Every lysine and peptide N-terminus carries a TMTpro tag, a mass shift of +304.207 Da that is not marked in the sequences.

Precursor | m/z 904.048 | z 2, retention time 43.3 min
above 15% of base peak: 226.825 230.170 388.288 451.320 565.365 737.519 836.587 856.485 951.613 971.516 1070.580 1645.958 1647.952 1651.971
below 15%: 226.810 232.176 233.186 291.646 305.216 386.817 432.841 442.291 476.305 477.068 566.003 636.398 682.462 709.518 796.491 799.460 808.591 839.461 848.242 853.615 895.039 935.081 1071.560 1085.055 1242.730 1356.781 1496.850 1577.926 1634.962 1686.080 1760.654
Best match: VKDGGYQK
Confidence: weak, 60%
Next best: KVDGGYQK (very weak, 25%)
Measured neutral mass: 1806.081 Da
Identified fragments (first sequence): 451.320 (y1 +K) | 799.460 (y4 +GYQ) | 856.485 (y5 +G) | 971.516 (y6 +D) | 836.587 (b2 +VK) | 951.613 (b3 +D) | 1356.781 (b7) | 839.461 (y5-NH3) | 808.591 (a2) | 895.039 (parent-H2O²⁺) | 305.216 (tag ion)

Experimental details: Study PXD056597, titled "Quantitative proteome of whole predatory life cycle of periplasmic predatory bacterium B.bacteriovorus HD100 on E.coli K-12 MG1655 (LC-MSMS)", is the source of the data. Sampled organism(s): Bdellovibrio bacteriovorus HD100. Sample conditions: strain: HD100 and K-12 MG1655; material: cell pellet; genotype: wild type; medium: Ca/HEPES buffer. Protein cleavage by trypsin. Acquisition was done on Orbitrap Fusion Lumos.